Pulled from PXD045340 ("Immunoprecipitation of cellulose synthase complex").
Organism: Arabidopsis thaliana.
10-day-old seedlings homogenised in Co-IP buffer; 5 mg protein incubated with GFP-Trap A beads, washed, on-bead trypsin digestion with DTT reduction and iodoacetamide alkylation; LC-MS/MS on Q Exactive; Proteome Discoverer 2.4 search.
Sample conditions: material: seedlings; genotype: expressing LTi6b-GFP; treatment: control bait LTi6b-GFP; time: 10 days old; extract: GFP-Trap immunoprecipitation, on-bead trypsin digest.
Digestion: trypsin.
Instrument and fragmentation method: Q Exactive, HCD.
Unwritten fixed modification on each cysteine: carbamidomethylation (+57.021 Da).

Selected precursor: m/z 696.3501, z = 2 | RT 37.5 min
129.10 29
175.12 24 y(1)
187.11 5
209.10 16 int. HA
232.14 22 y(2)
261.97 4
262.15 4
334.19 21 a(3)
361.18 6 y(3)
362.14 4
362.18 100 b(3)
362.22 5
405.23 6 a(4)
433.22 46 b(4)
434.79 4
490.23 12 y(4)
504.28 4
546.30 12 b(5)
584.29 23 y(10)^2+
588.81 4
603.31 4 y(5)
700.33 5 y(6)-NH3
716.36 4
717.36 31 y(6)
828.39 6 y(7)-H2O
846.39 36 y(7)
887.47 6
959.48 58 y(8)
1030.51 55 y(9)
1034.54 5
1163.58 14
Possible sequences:
#1 (-17.03)-QIHALENIEEGR - 99%
Mods: cyclisation to pyroglutamate on the N-terminus | Calculated monoisotopic mass: 1390.6841 Da | Precursor mass error: +1.1 ppm | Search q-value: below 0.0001 | Order not fixed by the main ion series: Q1-I2